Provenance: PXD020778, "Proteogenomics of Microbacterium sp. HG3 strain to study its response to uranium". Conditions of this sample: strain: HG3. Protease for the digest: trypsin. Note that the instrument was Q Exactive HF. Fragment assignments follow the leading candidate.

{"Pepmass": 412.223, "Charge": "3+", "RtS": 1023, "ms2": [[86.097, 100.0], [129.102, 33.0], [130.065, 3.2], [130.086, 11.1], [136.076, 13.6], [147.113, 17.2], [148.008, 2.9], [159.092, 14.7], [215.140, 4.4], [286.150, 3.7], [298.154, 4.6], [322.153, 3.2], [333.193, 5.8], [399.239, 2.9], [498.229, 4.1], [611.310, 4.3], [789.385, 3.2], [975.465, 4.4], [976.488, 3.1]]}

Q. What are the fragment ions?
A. 147.113: y1 +K | 333.193: y2 +W | 399.239: b3 +LER | 611.310: b5 +PD | 129.102: y1-H2O | 130.086: y1-NH3 | 215.140: a2 | 286.150: internal-ER | 498.229: internal-ERPD | 86.097: immonium L/I | 136.076: immonium Y | 159.092: immonium W

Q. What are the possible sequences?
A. LERPDKYWK 99%